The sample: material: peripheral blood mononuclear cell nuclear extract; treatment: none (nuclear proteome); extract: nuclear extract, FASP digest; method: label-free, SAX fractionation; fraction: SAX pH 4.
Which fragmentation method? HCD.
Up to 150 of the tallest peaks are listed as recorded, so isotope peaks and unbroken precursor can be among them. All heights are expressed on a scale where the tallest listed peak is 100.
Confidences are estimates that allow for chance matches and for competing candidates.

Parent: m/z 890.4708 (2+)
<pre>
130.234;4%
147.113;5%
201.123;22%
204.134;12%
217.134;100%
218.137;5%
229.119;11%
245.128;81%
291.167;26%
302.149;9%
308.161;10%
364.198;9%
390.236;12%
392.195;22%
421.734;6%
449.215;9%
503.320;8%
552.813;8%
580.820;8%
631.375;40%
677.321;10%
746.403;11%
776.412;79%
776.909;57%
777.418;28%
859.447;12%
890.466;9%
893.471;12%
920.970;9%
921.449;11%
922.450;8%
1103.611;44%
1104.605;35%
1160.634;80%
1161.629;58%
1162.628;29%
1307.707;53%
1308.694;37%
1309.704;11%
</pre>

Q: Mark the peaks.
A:
m/z 147.11: y1
m/z 201.12: a2
m/z 204.13: y2
m/z 217.13: internal PF-CO
m/z 218.14: internal PF-CO+i
m/z 229.12: b2
m/z 245.13: internal PF
m/z 291.17: y3
m/z 302.15: internal FGP
m/z 308.16: b3-H2O
m/z 390.24: y4
m/z 392.20: internal PFF
m/z 449.22: internal PFFG
m/z 503.32: y5
m/z 580.82: y12(2+)
m/z 631.38: y7
m/z 677.32: b6
m/z 746.40: y8
m/z 776.41: y15(2+)
m/z 776.91: y15(2+)+i
m/z 890.47: parent(2+)
m/z 893.47: y9
m/z 1103.61: y11
m/z 1104.61: y11+i
m/z 1160.63: y12
m/z 1161.63: y12+i
m/z 1162.63: y12+2i
m/z 1307.71: y13

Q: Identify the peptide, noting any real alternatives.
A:
* EVPFFGPLFDGAIVSGK - 99%

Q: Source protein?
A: Ral GTPase-activating protein subunit alpha-2 (RALGAPA2, Q2PPJ7), residues 1789 to 1805.